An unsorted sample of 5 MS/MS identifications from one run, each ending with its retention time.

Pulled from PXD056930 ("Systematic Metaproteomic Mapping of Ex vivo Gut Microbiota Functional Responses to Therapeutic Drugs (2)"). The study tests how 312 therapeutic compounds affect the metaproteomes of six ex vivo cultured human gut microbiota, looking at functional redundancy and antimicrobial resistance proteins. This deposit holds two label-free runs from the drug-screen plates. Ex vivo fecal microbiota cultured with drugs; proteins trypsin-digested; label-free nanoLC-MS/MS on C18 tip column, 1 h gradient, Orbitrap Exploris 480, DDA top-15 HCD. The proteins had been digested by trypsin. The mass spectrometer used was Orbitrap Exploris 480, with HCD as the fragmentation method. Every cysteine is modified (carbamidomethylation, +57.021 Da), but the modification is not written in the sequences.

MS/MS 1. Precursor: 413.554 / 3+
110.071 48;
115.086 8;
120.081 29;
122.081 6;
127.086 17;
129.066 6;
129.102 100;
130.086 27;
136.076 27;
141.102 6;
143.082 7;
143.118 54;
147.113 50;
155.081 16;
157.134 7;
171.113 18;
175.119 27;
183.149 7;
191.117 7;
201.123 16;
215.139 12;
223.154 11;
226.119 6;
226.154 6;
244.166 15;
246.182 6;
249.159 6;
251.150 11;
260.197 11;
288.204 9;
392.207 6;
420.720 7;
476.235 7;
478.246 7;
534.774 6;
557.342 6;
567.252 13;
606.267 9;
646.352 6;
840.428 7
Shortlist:
#1 AVVEGHNNATVK [confident]
Assigned peaks:
imm(H): 110.07
y1-H2O: 129.10
y1-NH3: 130.09
a2: 143.12
y1: 147.11
b2: 171.11
y4-NH3^2: 201.12
y2: 246.18
y7^2: 392.21
y8^2: 420.72
y9-H2O^2: 476.24
y10^2: 534.77
y6: 646.35
y8: 840.43
RT (min): 7.5

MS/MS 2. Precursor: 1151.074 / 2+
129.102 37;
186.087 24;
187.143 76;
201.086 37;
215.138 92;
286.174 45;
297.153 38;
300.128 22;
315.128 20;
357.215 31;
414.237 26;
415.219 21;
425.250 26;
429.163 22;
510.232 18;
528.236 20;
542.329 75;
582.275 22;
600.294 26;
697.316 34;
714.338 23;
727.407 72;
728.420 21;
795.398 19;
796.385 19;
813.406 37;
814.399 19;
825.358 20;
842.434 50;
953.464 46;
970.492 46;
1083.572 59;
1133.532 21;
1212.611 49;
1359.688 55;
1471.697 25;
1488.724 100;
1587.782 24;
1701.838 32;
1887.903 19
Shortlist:
#1 TLAEGQNVEFEIQDGQKGPAAV [confident]
Assigned peaks:
int. GQ: 186.09
a2: 187.14
int. AE: 201.09
b2: 215.14
b3: 286.17
int. GPAA: 297.15
int. GQN: 300.13
int. EGQ: 315.13
y4: 357.22
y5: 414.24
b4: 415.22
y6: 542.33
b6: 600.29
b7-NH3: 697.32
b7: 714.34
y8: 727.41
b8-H2O: 795.40
b8-NH3: 796.39
b8: 813.41
y9: 842.43
y10-NH3: 953.46
y10: 970.49
y11: 1083.57
y12: 1212.61
y13: 1359.69
y14-NH3: 1471.70
y14: 1488.72
y15: 1587.78
y16: 1701.84
b17: 1887.90
RT (min): 36.9

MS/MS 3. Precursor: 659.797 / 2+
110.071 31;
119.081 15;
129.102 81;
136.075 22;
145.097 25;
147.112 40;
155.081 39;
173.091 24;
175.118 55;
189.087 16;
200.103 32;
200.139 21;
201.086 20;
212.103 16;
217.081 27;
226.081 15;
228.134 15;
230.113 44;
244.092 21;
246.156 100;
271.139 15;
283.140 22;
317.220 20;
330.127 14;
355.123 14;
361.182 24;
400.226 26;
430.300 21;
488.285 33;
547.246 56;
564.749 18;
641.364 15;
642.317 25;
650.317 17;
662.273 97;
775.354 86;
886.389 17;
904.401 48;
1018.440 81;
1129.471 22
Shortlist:
#1 ATQNELDADDAR [confident]
Assigned peaks:
a2: 145.10
b2-H2O: 155.08
b2: 173.09
y1: 175.12
int. TQ-H2O: 212.10
int. NE-H2O: 226.08
int. TQ: 230.11
int. NE: 244.09
y2: 246.16
b3-H2O: 283.14
y3: 361.18
y5: 547.25
y10-H2O^2: 564.75
y6: 662.27
y7: 775.35
y8-H2O: 886.39
y8: 904.40
y9: 1018.44
y10-NH3: 1129.47
RT (min): 14.0

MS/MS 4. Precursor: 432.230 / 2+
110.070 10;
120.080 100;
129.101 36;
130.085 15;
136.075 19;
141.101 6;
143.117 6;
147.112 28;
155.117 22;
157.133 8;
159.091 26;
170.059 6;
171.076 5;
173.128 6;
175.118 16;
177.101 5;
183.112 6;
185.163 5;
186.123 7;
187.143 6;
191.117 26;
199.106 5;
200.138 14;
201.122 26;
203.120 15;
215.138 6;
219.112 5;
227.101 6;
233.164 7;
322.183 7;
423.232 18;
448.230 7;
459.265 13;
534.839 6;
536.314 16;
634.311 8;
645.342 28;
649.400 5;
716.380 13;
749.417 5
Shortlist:
#1 FAWNVAR [fairly confident]
Assigned peaks:
imm(F): 120.08
imm(W): 159.09
y1: 175.12
a2: 191.12
b2: 219.11
y4: 459.27
y5: 645.34
y6: 716.38
RT (min): 31.3

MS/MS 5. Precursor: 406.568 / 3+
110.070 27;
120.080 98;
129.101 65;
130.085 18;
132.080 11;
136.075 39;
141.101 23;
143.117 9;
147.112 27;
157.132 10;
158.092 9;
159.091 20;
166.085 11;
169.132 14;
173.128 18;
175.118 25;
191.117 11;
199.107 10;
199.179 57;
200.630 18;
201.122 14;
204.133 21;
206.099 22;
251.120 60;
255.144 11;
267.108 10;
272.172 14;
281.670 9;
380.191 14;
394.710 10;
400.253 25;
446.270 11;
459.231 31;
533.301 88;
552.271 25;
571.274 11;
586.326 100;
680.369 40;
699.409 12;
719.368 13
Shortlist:
#1 LEHPIEVPVGK [confident]
Assigned peaks:
imm(H): 110.07
y1-H2O: 129.10
y1-NH3: 130.09
y1: 147.11
y4^2: 200.63
y2: 204.13
b3: 380.19
y4: 400.25
b4-H2O: 459.23
b6: 719.37
RT (min): 23.2